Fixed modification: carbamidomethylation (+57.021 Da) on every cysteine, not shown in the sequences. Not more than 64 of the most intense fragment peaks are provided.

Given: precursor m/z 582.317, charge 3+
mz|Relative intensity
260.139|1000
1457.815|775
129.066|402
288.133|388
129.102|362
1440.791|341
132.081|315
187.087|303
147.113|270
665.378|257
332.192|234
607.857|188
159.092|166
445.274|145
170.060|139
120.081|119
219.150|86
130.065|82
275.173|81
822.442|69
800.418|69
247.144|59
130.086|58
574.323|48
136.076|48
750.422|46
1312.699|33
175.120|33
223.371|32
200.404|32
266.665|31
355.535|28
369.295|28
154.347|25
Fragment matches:
147.113 y1 +K
275.173 y3 +GA
332.192 y4 +G
445.274 y5 +L
574.323 y6 +E
800.418 y8 +PE
665.378 y12^2
1457.815 y13 +Q
822.442 y14^2 +W
288.133 b2 +TW
129.102 y1-H2O
130.086 y1-NH3
1440.791 y13-NH3
260.139 a2
129.066 int(GA)
120.081 imm F
159.092 imm W
Sequences that fit:
  TWQFIRLPEELGGAK (very strong)
Mods: none
Formula: C81H125N21O22
Theoretical neutral mass: 1743.9308 Da
Share of listed intensity explained: 76%
Backbone bonds with an ion: 9 of 14
Observed mass: 1743.929 Da
Order not fixed by the main ion series: F4-L7, P8-E9, G13-A14

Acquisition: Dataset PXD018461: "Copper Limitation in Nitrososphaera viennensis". The sample analysed here came from Nitrososphaera viennensis EN76. Conditions of this sample: strain: EN76; material: cells; treatment: copper limitation (TETA chelator); time: 13 days; extract: TRIzol protein extract. The peptides result from digestion with trypsin. Acquisition instrument: Q Exactive Plus. Note that fragments of known charge are reported as if singly charged.